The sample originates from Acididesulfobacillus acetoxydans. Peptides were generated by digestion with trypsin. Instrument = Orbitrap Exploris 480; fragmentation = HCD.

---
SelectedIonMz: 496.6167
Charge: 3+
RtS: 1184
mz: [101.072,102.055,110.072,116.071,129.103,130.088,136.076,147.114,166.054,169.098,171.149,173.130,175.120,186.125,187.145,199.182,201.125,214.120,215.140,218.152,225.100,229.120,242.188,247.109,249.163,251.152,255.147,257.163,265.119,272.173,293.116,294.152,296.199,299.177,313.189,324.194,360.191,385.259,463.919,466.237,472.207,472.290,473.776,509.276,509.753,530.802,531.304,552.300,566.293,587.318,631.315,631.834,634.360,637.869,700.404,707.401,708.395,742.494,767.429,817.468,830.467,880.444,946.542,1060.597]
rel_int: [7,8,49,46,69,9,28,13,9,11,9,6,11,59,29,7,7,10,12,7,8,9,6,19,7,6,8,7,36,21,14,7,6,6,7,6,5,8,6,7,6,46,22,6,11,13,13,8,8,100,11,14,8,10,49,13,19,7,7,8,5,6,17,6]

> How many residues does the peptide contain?
A total of 13 residues.

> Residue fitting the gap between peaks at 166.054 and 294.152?
The gap is 128.098, which matches lysine (K), residue mass 128.095.

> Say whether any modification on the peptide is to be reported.
Yes, report oxidation on M13.

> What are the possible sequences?
NVTLNPSKLNLKM(ox), very strong, 99%

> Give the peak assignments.
166.05	y1
294.15	y2
634.36	y5
946.54	y8
473.78	y8++
1060.60	y9
530.80	y9++
637.87	y11++
214.12	b2
102.06	y1-CH4SO
186.13	a2
531.30	y9++ M+1
Further peaks fit a co-eluting peptide: EYIDSLPR/2 at m/z 496.76, with y1 175.12, y2 272.17, b2 293.12, y3 385.26, y4 472.29, y5 587.32, y6 700.40